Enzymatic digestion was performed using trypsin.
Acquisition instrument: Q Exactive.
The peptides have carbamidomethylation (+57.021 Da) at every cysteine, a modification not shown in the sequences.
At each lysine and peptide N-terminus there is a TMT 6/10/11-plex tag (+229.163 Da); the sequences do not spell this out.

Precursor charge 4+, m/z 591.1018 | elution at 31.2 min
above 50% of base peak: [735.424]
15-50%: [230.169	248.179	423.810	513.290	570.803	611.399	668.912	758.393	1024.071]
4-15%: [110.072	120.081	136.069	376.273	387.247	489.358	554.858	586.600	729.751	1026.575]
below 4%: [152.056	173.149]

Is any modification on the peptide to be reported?
No, there is none to report.

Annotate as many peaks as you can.
376.273 -> y1+, 489.358 -> y2+, 423.810 -> y3++, 554.858 -> y5++, 611.399 -> y6++, 668.912 -> y7++, 387.247 -> b3++, 513.290 -> b5++, 570.803 -> b6++, 758.393 -> b9++, 586.600 -> p-H2O++++, 110.072 -> Imm-H, 120.081 -> Imm-F, 230.169 -> intact tag

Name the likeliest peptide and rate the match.
  GKEHDDIFDKLK	confident

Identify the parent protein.
Dynamin-like GTPase OPA1, mitochondrial (OPA1, O60313), residues 690 to 701.

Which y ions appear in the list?
y1, y2, y3, y5, y6 and y7.

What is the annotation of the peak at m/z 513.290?
That peak, m/z 513.290, is b5++: the first 5 residues (GKEHD), charge 2+.